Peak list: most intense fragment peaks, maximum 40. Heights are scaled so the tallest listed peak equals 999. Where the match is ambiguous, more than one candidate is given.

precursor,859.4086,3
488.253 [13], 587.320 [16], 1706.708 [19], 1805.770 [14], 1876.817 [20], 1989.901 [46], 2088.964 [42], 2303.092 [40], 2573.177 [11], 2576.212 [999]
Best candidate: IC[Carbamidomethyl]K[hydroxyisobutyryl]VLAVNQENEHLMEDYER
Probability correct: 0.40
Measured neutral mass: 2575.204 Da
Annotated peaks: 488.253 = b3 | 587.320 = b4 | 1706.708 = y13 | 1805.770 = y14 | 1876.817 = y15 | 1989.901 = y16 | 2088.964 = y17 | 2303.092 = y18 | 2576.212 = precursor

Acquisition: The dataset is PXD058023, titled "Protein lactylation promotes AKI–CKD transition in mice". The sample comes from Mus musculus. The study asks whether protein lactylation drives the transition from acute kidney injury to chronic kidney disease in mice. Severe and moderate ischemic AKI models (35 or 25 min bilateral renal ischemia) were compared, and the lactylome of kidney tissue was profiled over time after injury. Experimental condition: material: kidney. Proteins were cut into peptides with trypsin. Run on timsTOF Pro. Charge deconvolution was applied to those fragments whose charge was readable.